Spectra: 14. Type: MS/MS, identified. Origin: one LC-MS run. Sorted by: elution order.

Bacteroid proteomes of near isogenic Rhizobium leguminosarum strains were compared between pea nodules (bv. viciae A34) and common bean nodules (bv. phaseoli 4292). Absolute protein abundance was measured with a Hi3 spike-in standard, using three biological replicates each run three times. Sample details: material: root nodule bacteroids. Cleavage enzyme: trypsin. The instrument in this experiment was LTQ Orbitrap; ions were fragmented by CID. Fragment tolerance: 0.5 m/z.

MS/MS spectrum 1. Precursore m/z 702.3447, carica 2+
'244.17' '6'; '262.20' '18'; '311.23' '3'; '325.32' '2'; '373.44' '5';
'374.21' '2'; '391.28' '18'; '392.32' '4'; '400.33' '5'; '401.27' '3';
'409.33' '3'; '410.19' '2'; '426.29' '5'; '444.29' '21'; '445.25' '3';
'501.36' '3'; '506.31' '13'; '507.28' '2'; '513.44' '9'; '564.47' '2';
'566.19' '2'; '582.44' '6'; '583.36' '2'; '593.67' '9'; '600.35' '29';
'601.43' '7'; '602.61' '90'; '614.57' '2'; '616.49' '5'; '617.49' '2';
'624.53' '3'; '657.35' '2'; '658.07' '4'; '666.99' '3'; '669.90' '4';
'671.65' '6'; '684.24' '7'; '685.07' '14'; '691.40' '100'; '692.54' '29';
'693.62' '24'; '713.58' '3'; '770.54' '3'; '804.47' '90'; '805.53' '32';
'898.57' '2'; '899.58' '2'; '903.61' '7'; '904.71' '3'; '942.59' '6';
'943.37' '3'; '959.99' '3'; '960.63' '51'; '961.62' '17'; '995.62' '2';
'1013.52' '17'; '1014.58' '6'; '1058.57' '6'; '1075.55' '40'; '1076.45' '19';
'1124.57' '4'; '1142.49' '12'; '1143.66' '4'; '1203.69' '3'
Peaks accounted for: 262.20 [y(2) +SR], 391.28 [y(3) +E], 506.31 [y(4) +D], 691.40 [y(6) +GQ], 804.47 [y(7) +I], 903.61 [y(8) +V], 960.63 [y(9) +G], 1075.55 [y(10) +D], 1203.69 [y(11) +K], 602.61 [y(11)++], 666.99 [y(12)++ +E], 444.29 [b(4)], 501.36 [b(5) +G], 600.35 [b(6) +V], 713.58 [b(7) +I], 770.54 [b(8) +G], 898.57 [b(9) +Q], 1013.52 [b(10) +D], 1142.49 [b(11) +E], 244.17 [y(2)-H2O], 942.59 [y(9)-H2O], 1058.57 [y(10)-NH3], 593.67 [y(11)-H2O++], 311.23 [b(3)-H2O], 426.29 [b(4)-H2O], 582.44 [b(6)-H2O], 995.62 [b(10)-H2O], 1124.57 [b(11)-H2O], 392.32 [y(3) isotope], 445.25 [b(4) isotope], 507.28 [y(4) isotope], 601.43 [b(6) isotope], 692.54 [y(6) isotope], 805.53 [y(7) isotope], 904.71 [y(8) isotope], 961.62 [y(9) isotope], 1014.58 [b(10) isotope], 1076.45 [y(10) isotope], 1143.66 [b(11) isotope]
Ranked matches:
1) AEKDGVIGQDESR - high, 99%

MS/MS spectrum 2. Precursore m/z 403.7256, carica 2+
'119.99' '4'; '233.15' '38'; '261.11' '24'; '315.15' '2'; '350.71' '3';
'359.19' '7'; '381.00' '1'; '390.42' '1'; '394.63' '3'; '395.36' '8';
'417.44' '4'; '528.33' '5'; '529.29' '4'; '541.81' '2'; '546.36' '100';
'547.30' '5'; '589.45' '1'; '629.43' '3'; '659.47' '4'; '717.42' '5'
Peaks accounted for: 417.44 [y(4)], 546.36 [y(5) +E], 659.47 [y(6) +I], 261.11 [b(2) +FI], 589.45 [b(5) +EKA], 717.42 [b(6) +Q], 528.33 [y(5)-H2O], 233.15 [a(2)], 547.30 [y(5) isotope]
Ranked matches:
1) FIEKAQA - high, 99%

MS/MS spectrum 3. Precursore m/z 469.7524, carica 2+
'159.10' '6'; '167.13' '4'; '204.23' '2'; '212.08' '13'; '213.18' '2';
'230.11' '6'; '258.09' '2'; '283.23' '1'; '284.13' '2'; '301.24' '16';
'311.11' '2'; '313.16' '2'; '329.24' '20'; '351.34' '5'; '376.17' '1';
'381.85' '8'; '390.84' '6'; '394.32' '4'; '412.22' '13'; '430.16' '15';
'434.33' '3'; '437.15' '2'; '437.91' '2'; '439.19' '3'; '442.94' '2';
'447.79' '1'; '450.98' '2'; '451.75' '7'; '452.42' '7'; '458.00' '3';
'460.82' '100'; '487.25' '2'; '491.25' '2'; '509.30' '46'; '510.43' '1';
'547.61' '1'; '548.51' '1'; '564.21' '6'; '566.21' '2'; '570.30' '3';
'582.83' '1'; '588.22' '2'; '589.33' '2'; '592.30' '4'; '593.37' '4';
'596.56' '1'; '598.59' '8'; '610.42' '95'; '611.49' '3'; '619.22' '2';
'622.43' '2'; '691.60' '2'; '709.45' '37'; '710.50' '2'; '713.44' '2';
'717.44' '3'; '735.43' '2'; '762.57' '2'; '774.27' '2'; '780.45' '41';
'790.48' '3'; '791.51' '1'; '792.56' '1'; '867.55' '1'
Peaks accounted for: 351.34 [y(3) +FGK], 452.42 [y(4) +T], 509.30 [y(5) +G], 610.42 [y(6) +T], 709.45 [y(7) +V], 780.45 [y(8) +A], 390.84 [y(8)++], 159.10 [b(2) +AS], 230.11 [b(3) +A], 329.24 [b(4) +V], 430.16 [b(5) +T], 592.30 [y(6)-H2O], 381.85 [y(8)-H2O++], 212.08 [b(3)-H2O], 311.11 [b(4)-H2O], 412.22 [b(5)-H2O], 570.30 [b(7)-H2O], 717.44 [b(8)-H2O], 301.24 [a(4)], 460.82 [parent-H2O++], 510.43 [y(5) isotope], 611.49 [y(6) isotope], 710.50 [y(7) isotope]
Ranked matches:
1) ASAVTGTFGK - high, 99%

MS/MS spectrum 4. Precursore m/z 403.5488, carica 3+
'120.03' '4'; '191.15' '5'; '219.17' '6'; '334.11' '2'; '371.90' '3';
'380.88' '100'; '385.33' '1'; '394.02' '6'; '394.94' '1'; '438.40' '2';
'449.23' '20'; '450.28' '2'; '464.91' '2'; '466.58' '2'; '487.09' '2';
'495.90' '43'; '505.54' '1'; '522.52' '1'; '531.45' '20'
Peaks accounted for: 380.88 [y(7)++], 438.40 [y(8)++ +D], 495.90 [y(9)++ +D], 531.45 [y(10)++ +A], 219.17 [b(2) +FA], 449.23 [b(4) +DD], 371.90 [y(7)-H2O++], 191.15 [a(2)], 450.28 [b(4) isotope]
Ranked matches:
1) FADDVRSGTLK - high, 99%

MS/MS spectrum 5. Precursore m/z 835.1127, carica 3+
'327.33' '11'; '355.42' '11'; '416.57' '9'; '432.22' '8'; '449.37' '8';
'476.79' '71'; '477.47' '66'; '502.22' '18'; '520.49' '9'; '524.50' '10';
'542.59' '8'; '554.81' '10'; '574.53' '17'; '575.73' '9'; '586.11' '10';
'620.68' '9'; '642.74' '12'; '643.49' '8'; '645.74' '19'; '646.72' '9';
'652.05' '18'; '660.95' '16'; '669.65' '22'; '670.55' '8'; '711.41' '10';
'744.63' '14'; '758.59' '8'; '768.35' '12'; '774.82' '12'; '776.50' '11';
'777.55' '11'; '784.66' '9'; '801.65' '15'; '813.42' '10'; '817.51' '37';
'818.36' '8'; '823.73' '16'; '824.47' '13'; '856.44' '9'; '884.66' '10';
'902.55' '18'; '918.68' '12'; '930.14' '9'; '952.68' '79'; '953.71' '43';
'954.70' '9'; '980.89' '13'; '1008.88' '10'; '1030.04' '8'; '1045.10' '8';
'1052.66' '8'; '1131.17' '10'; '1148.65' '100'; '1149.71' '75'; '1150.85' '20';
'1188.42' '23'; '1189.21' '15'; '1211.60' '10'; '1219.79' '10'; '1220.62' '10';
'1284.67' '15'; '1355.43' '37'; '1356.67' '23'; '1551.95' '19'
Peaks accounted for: 542.59 [y(5)], 758.59 [y(7) +SE], 952.68 [y(9) +PP], 476.79 [y(9)++], 1148.65 [y(11) +PV], 1219.79 [y(12) +A], 801.65 [y(16)++], 930.14 [y(19)++ +VSA], 620.68 [y(19)+++], 980.89 [y(20)++ +T], 1045.10 [y(21)++ +E], 1188.42 [y(24)++ +ANT], 416.57 [b(8)++], 902.55 [b(9) +A], 1284.67 [b(13)], 1551.95 [b(16) +APV], 776.50 [b(16)++], 1052.66 [b(22)++], 524.50 [y(5)-H2O], 813.42 [b(8)-H2O], 669.65 [b(14)-H2O++], 953.71 [y(9) isotope], 1149.71 [y(11) isotope]
Ranked matches:
1) KANTETVSAPVDAAPVPPSEAARPK - high, 99%

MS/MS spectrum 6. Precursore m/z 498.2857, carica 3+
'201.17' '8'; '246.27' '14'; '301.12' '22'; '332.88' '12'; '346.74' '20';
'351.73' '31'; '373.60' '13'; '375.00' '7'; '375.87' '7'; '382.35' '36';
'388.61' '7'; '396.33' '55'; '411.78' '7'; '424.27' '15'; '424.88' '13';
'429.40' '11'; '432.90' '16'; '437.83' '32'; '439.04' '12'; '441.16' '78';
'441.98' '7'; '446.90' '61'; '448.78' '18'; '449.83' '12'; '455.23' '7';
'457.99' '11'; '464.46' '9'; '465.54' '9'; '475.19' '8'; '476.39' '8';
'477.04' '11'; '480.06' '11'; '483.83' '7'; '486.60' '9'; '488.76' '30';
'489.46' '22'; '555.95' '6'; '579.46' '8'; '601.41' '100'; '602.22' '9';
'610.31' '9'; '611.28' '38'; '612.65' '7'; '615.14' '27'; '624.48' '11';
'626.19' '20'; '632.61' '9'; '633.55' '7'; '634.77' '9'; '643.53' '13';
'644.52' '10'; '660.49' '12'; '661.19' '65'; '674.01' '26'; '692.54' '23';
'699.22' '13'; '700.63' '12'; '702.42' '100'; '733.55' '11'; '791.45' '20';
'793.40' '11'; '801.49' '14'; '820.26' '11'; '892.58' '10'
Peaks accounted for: 246.27 [y(2) +VK], 601.41 [y(5) +PEE], 702.42 [y(6) +T], 351.73 [y(6)++], 801.49 [y(7) +V], 457.99 [y(8)++ +I], 464.46 [b(4)], 579.46 [b(5) +D], 692.54 [b(6) +I], 346.74 [b(6)++], 791.45 [b(7) +V], 396.33 [b(7)++], 892.58 [b(8) +T], 446.90 [b(8)++], 624.48 [b(11)++ +PEE], 555.95 [y(10)-H2O++], 437.83 [b(8)-H2O++], 674.01 [b(12)++ or y(12)-H2O++], 602.22 [y(5) isotope]
Ranked matches:
1) KHVVDIVTPEEVK - high, 99%

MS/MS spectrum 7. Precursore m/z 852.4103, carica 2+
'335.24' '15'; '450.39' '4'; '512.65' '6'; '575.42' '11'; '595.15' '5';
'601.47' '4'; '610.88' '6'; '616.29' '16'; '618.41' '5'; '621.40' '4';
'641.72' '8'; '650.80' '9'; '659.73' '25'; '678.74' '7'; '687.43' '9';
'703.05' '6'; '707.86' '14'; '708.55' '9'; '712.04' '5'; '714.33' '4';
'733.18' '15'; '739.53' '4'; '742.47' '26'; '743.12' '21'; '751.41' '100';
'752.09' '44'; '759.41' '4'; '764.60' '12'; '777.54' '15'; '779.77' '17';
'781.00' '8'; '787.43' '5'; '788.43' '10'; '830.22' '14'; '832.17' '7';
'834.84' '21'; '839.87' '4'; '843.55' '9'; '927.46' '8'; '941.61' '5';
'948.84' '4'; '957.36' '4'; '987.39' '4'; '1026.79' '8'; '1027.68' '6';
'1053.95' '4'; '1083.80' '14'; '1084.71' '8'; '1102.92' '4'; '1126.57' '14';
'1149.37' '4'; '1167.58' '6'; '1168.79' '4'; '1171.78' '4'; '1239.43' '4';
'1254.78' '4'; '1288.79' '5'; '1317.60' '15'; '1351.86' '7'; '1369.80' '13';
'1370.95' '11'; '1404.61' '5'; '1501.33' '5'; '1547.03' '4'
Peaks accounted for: 335.24 [y(3) +GMK], 450.39 [y(4) +D], 764.60 [y(6) +WK], 927.46 [y(7) +Y], 1026.79 [y(8) +V], 1083.80 [y(9) +G], 610.88 [y(10)++ +H], 1317.60 [y(11) +P], 659.73 [y(11)++], 703.05 [y(12)++ +S], 751.41 [y(13)++ +P], 621.40 [b(6)], 777.54 [b(8) +GV], 1126.57 [b(10) +YW], 1254.78 [b(11) +K], 1369.80 [b(12) +D], 779.77 [b(14)++ +GM], 742.47 [y(13)-H2O++], 759.41 [b(8)-H2O], 1351.86 [b(12)-H2O], 843.55 [parent-H2O++], 1027.68 [y(8) isotope], 1084.71 [y(9) isotope], 1370.95 [b(12) isotope]
Ranked matches:
1) MAPSPHGVYWKDGMK - high, 99%

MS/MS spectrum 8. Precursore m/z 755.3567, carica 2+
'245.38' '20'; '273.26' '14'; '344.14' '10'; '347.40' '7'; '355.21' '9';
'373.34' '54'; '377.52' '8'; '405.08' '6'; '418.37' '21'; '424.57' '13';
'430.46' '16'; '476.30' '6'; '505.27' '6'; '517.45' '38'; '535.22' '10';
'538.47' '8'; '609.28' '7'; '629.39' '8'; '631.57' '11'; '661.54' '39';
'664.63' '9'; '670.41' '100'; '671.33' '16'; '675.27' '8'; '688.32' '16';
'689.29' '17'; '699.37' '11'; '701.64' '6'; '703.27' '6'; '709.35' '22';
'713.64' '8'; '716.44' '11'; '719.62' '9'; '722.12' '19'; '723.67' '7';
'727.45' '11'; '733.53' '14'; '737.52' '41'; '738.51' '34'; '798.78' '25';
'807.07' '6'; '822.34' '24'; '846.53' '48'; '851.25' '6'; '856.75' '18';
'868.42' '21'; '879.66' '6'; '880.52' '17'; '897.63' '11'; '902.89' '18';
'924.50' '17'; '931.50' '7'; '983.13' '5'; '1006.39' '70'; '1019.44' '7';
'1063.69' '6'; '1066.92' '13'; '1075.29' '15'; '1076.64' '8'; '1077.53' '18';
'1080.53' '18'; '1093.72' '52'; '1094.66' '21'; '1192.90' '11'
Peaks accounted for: 373.34 [y(3) +PEK], 430.46 [y(4) +G], 517.45 [y(5) +S], 631.57 [y(6) +N], 688.32 [y(7) +G], 846.53 [y(9) +SA], 1006.39 [y(10) +C(cam)], 1093.72 [y(11) +S], 670.41 [y(13)++ +FV], 664.63 [b(6)], 822.34 [b(8) +SA], 879.66 [b(9) +G], 1080.53 [b(11) +NS], 1076.64 [y(11)-NH3], 538.47 [y(11)-H2O++], 661.54 [y(13)-H2O++], 733.53 [b(7)-H2O], 1063.69 [b(11)-NH3], 476.30 [a(5)], 1094.66 [y(11) isotope]
Ranked matches:
1) GIFVSC(cam)SAGNSGPEK - high, 99%

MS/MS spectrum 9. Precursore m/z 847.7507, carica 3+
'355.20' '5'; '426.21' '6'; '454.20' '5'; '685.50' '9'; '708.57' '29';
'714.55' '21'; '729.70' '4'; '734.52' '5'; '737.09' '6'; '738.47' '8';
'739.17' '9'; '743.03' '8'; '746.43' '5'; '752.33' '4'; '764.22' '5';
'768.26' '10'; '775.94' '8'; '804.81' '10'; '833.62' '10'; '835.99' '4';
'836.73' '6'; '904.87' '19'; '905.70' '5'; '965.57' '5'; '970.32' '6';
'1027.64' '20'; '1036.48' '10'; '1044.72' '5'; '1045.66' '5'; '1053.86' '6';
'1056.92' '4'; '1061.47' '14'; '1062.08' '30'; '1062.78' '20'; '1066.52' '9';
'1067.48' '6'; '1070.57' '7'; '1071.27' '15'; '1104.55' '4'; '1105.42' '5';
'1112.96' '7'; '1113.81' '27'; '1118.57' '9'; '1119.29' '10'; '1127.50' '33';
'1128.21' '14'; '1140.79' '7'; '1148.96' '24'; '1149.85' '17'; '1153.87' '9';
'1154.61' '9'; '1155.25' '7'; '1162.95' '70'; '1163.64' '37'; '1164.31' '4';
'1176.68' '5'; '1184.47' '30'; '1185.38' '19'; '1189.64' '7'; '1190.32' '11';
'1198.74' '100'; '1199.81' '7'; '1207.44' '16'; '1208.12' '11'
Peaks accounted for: 734.52 [y(7)], 738.47 [y(13)++], 1044.72 [y(19)++], 355.20 [b(3) +(pyro)-QEN], 454.20 [b(4) +V], 1066.52 [b(10)], 904.87 [b(16)++], 1070.57 [b(19)++ +MNS], 1127.50 [b(20)++ +L], 1162.95 [b(21)++ +A], 1061.47 [b(19)-H2O++], 426.21 [a(4)], 804.81 [b(14)++ or y(22)-H2O+++], 1067.48 [b(10) isotope]
Ranked matches:
1) (pyro)-QENVAAGQREFTHRAEMNSLAAK - fairly high, 90%

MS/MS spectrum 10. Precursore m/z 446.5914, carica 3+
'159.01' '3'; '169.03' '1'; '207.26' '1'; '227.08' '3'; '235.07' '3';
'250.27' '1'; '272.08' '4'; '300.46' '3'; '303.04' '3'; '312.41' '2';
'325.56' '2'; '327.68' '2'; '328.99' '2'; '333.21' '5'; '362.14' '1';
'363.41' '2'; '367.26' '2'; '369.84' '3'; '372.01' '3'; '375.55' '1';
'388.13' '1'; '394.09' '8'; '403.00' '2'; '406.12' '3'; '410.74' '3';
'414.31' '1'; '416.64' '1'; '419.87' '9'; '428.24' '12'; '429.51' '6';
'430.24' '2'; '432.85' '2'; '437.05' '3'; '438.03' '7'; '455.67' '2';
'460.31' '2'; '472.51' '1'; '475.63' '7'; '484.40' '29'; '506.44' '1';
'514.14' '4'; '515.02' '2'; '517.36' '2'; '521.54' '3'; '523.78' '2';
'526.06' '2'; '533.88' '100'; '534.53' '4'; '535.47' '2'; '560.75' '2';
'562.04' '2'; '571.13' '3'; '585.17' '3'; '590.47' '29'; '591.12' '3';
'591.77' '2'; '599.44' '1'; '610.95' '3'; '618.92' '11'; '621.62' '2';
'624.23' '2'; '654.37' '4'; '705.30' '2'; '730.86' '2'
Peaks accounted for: 333.21 [y(3) +SAR], 654.37 [y(6) +HAL], 327.68 [y(6)++], 363.41 [y(7)++ +A], 419.87 [y(8)++ +L], 484.40 [y(9)++ +E], 533.88 [y(10)++ +V], 590.47 [y(11)++ +I], 394.09 [y(11)+++], 618.92 [y(12)++ +G], 159.01 [b(2) +TG], 272.08 [b(3) +I], 428.24 [y(4)-H2O]
Ranked matches:
1) TGIVELAHALSAR - high, 99%

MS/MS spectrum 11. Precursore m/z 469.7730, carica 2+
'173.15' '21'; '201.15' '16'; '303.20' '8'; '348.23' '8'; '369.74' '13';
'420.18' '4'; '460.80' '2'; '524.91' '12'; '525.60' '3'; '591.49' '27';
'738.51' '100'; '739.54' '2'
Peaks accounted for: 591.49 [y(5)], 738.51 [y(6) +F], 369.74 [y(6)++], 201.15 [b(2) +SL], 348.23 [b(3) +F], 173.15 [a(2)], 460.80 [parent-H2O++], 739.54 [y(6) isotope]
Ranked matches:
1) SLFPALYK - fairly high, 90%

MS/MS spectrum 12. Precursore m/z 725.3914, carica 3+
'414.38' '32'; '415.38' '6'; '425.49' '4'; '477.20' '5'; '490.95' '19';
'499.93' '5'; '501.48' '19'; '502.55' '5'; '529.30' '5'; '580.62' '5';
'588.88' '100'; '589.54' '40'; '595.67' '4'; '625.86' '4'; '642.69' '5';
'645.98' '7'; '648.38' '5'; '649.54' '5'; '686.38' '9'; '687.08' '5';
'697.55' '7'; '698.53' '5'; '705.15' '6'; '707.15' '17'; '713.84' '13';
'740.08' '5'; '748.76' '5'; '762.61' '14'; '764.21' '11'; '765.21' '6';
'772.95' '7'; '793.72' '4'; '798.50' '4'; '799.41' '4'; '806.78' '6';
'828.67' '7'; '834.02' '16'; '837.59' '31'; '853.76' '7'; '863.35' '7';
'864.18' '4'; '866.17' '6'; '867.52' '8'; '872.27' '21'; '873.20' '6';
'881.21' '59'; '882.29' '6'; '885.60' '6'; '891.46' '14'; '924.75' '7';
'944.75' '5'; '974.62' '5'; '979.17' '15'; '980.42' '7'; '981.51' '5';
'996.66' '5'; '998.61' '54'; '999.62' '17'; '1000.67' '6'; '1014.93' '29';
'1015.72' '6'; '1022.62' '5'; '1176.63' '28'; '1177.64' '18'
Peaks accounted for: 414.38 [y(4)], 501.48 [y(5) +S], 648.38 [y(6) +F], 762.61 [y(7) +N], 891.46 [y(8) +E], 1022.62 [y(9) +M], 1176.63 [y(11) +PG], 588.88 [y(11)++], 697.55 [b(6)], 798.50 [b(7) +T], 885.60 [b(8) +S], 998.61 [b(9) +L], 707.15 [b(13)++], 764.21 [b(14)++ +N], 837.59 [b(15)++ +F], 881.21 [b(16)++ +S], 979.17 [b(18)++ +PV], 867.52 [b(8)-H2O], 872.27 [b(16)-H2O++], 1014.93 [b(19)++ or y(19)-H2O++], 415.38 [y(4) isotope], 502.55 [y(5) isotope], 999.62 [b(9) isotope], 1177.64 [y(11) isotope]
Ranked matches:
1) KQLVDITSLPGMENFSPVAK - high, 99%

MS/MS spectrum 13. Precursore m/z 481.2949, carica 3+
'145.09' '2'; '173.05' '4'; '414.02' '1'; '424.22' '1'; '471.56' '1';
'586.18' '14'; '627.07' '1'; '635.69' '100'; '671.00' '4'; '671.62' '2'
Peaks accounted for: 586.18 [y(10)++], 635.69 [y(11)++ +V], 671.00 [y(12)++ +A], 173.05 [b(2) +TA], 145.09 [a(2)]
Ranked matches:
1) TAVNDDILKLLVK - fairly high, 90%

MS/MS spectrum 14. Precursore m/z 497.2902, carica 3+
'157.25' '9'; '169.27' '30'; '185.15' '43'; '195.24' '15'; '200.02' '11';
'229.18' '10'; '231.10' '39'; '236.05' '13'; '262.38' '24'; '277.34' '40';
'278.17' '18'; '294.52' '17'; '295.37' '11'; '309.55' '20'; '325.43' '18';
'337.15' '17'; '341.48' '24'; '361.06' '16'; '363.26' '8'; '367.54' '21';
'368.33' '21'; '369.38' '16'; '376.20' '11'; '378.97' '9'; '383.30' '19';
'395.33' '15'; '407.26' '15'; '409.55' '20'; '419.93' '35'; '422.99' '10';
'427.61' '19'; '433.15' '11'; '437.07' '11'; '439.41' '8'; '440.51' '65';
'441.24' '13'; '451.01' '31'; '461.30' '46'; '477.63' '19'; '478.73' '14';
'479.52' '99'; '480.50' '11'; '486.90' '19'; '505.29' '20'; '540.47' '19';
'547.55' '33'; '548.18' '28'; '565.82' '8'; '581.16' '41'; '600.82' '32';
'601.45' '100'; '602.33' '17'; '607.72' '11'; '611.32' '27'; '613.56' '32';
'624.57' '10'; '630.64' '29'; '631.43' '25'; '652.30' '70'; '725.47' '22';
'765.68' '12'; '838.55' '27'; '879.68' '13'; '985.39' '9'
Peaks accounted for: 505.29 [y(5)], 652.30 [y(6) +F], 383.30 [y(7)++ +I], 440.51 [y(8)++ +N], 229.18 [b(2) +VE], 611.32 [b(6)], 725.47 [b(7) +N], 363.26 [b(7)++], 838.55 [b(8) +I], 419.93 [b(8)++], 985.39 [b(9) +F]
Ranked matches:
1) VEGILVNIFGGIMK - fairly high, 90%